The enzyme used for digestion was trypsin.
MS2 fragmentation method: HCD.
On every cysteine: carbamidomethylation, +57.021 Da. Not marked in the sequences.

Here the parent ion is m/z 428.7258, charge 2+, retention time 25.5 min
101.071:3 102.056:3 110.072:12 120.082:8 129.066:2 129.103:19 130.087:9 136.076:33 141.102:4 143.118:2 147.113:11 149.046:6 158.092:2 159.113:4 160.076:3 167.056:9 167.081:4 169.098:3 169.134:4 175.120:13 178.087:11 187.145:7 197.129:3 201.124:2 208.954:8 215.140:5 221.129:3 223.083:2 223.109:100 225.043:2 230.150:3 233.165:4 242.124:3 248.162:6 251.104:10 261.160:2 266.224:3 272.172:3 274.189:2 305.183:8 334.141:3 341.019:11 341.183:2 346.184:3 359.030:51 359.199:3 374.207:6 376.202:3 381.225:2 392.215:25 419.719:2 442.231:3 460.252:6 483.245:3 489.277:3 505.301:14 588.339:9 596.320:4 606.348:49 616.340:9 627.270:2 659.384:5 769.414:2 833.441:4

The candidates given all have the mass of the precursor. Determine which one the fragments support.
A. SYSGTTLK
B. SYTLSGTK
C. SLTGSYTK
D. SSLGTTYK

B

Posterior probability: 99%
Fragment matches:
a2 223.109
y6 606.348
immonium Y 136.076
y4 392.215
y1-H2O 129.103
y5 505.301
y1 147.113
b2 251.104
y6-H2O 588.339
y1-NH3 130.087
y3 305.183
TL-CO internal 187.145
y4-H2O 374.207
y2 248.162
TL internal 215.140
TL-H2O internal 197.129
b3-H2O 334.141
y7-H2O^2 376.202
y2-H2O 230.150
y7 769.414
precursor-H2O^2 419.719
LS internal 201.124